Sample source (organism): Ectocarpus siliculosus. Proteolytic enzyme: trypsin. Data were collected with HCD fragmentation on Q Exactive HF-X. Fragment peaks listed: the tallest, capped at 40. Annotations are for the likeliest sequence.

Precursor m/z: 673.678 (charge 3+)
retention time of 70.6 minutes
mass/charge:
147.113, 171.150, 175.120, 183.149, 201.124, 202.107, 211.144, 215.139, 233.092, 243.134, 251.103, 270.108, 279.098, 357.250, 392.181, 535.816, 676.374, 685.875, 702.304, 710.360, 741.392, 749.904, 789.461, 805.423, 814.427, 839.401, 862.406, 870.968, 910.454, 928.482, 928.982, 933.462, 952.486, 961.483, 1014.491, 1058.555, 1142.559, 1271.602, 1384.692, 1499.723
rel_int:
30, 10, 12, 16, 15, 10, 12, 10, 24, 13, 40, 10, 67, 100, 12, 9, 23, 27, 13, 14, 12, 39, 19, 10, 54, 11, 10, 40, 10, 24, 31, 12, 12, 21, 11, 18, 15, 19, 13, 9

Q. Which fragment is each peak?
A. 147.113 y1, 357.250 y3, 1058.555 y10, 685.875 y13^2+, 749.904 y14^2+, 814.427 y15^2+, 870.968 y16^2+, 928.482 y17^2+, 279.098 b2, 392.181 b3, 862.406 b7, 961.483 b8, 741.392 y14-NH3^2+, 805.423 y15-H2O^2+, 251.103 a2, 183.149 int. PL-CO, 211.144 int. PL, 215.139 int. IE-CO, 243.134 int. IE, 270.108 int. PGD, 928.982 y17^2+ isotope

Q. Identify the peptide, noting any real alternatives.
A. YDIEQGRVPGDIGFDPLK
Est. probability: 99%
Could also be: none

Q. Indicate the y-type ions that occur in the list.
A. y1, y3, y10, y13, y14, y15, y16 and y17.

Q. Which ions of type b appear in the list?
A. b2, b3, b7 and b8.

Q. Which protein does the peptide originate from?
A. Light harvesting complex protein (LHCP33, D8LKC5), residues 147 to 164.